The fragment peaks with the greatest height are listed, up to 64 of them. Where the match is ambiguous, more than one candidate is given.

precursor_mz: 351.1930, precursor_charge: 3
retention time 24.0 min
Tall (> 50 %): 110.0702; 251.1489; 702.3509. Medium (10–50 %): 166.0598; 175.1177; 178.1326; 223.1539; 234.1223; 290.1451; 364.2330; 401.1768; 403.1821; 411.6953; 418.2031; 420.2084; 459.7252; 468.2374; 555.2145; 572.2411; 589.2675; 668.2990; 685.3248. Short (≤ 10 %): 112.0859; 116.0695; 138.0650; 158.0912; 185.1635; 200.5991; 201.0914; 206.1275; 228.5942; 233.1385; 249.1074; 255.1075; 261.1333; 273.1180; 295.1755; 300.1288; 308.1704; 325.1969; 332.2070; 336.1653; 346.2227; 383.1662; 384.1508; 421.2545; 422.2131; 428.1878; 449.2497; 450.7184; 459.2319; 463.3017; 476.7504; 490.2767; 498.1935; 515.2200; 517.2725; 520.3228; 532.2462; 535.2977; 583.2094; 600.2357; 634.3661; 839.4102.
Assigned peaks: 110.0702 = immonium H, 112.0859 = immonium R-NH3, 158.0912 = y(1)-NH3, 175.1177 = y(1), 185.1635 = a(2), 200.5991 = y(3)-H2O++, 201.0914 = y(3)-NH3++, 223.1539 = int LH-CO, 251.1489 = int LH, 273.1180 = y(2)-NH3, 290.1451 = y(2), 300.1288 = int GNQ, 308.1704 = int HLG, 332.2070 = b(3)-H2O, 364.2330 = int LHL, 401.1768 = y(3)-NH3, 411.6953 = y(7)-NH3++, 418.2031 = y(3), 420.2084 = y(7)++, 421.2545 = int LHLG, 422.2131 = int HLGN, 463.3017 = b(4), 468.2374 = y(8)-NH3++, 476.7504 = y(8)++, 515.2200 = y(4)-NH3, 520.3228 = b(5), 532.2462 = y(4), 572.2411 = y(5)-NH3, 589.2675 = y(5), 634.3661 = b(6), 685.3248 = y(6)-NH3, 702.3509 = y(6), 839.4102 = y(7)
Match: VLHLGNQDR
Conf.: 0.99
Mods: none
Mass error: +0.1 ppm
Matched intensity: 77%
Backbone bonds with an ion: 8 of 8
Precursor neutral mass: 1050.557 Da
Order not fixed by the main ion series: none

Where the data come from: The study's record names Yarrowia lipolytica and Rhodotorula toruloides. Recorded for this sample: strain: IFO0880; material: cells; method: label-free data-dependent acquisition, Orbitrap Fusion Lumos. Protein digestion was performed with trypsin. Fragmentation: HCD.